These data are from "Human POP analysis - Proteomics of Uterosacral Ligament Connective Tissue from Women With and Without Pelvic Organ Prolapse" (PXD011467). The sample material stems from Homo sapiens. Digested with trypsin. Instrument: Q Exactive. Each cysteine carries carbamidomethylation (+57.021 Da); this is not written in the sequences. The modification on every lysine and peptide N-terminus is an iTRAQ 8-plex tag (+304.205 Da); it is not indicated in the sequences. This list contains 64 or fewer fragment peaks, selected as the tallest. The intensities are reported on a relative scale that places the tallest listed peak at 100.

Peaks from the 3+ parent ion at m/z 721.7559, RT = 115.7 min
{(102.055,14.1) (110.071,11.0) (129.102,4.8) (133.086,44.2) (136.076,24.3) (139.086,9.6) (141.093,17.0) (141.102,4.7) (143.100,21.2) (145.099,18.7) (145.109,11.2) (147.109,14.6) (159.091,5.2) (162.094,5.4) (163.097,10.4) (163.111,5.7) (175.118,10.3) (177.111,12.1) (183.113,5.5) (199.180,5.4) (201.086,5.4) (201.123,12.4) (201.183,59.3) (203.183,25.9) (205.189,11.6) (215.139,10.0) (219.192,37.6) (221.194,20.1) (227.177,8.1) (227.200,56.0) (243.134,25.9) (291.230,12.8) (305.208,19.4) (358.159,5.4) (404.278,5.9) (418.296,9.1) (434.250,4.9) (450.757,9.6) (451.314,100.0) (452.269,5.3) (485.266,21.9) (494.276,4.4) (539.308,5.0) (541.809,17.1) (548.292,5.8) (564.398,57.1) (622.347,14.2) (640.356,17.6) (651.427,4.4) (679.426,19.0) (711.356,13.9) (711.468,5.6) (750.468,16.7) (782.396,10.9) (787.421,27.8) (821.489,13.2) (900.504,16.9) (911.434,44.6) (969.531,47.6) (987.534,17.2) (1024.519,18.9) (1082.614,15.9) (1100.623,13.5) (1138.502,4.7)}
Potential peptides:
#1 FSTFLSLLEAADLK (0.99)
PTMs: only the fixed ones; Molecular formula: C87[13C]14H163N21[15N]2O28; Bond coverage: 11 of 13; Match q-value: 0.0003; From protein: Periostin (POSTN, Q15063); Protein positions: 509-522; Organism: Homo sapiens
Peak assignments: 102.055 immonium E, 305.208 intact tag, 451.314 y(1), 539.308 b(2), 564.398 y(2), 622.347 b(3)-H2O, 640.356 b(3), 679.426 y(3), 750.468 y(4), 787.421 b(4), 821.489 y(5), 900.504 b(5), 969.531 b(6)-H2O, 987.534 b(6), 1082.614 b(7)-H2O, 1100.623 b(7)